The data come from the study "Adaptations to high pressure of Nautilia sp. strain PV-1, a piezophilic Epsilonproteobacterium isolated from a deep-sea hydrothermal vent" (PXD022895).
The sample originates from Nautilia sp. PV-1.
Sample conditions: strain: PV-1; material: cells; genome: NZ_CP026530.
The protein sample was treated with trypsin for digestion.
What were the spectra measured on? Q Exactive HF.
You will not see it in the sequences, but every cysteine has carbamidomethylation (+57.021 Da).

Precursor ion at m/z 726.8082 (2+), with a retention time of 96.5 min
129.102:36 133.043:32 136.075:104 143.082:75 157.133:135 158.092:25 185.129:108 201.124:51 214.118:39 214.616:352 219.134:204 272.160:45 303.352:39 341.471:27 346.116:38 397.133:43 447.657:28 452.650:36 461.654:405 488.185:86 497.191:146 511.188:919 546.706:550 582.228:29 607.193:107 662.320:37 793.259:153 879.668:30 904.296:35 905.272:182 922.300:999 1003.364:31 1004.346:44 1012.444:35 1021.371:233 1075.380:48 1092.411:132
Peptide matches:
1. NACNM[+15.9949]ADEVAAALS (0.99)
Mods: oxidation on M5 | Theoretical neutral mass: 1451.6021 Da | Precursor mass error: -0.2 ppm | Matched intensity: 48% | Cleavages seen: 7 of 13 | Protein: Elongation factor Ts (tsf, B9L8B2) | Location: 294-307 | Precursor neutral mass: 1451.602 Da | Order not fixed by the main ion series: N1-C3, N4-M5, A6-D7, L13-S14
Interpreted peaks:
mz,ion
133.043,imm(C(cam))
143.082,internal-AA
157.133,internal-AL-CO
158.092,a2
185.129,internal-AL
201.124,y2-H2O
214.118,internal-AAA
219.134,y2
272.160,y3-H2O
346.116,b3
607.193,b5
793.259,b7
904.296,b8-H2O
905.272,b8-NH3
922.300,b8
1003.364,b9-H2O
1004.346,b9-NH3
1021.371,b9
1075.380,b10-NH3
1092.411,b10